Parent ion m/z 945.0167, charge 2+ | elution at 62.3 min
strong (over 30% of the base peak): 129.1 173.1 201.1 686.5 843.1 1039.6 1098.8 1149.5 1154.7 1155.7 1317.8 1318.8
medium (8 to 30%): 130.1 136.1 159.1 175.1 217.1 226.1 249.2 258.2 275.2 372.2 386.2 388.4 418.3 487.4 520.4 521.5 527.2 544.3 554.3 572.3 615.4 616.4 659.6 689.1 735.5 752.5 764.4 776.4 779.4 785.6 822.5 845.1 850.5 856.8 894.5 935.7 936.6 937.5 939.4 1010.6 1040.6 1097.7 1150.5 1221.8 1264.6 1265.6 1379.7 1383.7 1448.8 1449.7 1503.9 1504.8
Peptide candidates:
1. SIGQWYGPNTVAQVLKK: 0.99
Monoisotopic mass: 1888.0207 Da | Mass error: -1.0 ppm | Bond coverage: 12 of 16 | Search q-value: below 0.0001 | Protein match: Cysteine protease ATG4B (ATG4B, Q9Y4P1) | Position in protein: 138-154 | Protein's organism: Homo sapiens | Stretches of unproven order: S1-I2, P8-T10
Fragment assignments:
m/z 129.1: y1-H2O
m/z 136.1: immonium Y
m/z 159.1: immonium W
m/z 173.1: a2
m/z 201.1: b2
m/z 258.2: b3
m/z 275.2: y2
m/z 386.2: b4
m/z 388.4: y3
m/z 487.4: y4
m/z 544.3: a5
m/z 554.3: b5-H2O
m/z 572.3: b5
m/z 615.4: y5
m/z 659.6: y12^2+
m/z 686.5: y6
m/z 735.5: b6
m/z 752.5: y13^2+
m/z 764.4: a7
m/z 785.6: y7
m/z 845.1: y15^2+
m/z 1097.7: y10
m/z 1154.7: y11
m/z 1155.7: y11 isotope
m/z 1317.8: y12
m/z 1318.8: y12 isotope
m/z 1503.9: y13
m/z 1504.8: y13 isotope

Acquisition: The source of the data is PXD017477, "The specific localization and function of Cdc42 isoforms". The sample was prepared from Homo sapiens. Conditions of this sample: strain: HEK; material: cell lysate; extract: GFP-Trap immunoprecipitation, on-bead trypsin/LysC digest; time: 2 days after transfection. Protease for the digest: trypsin. Instrument used: Orbitrap Fusion. Fragmentation used: HCD. Fragment m/z values are accurate only to about 0.5.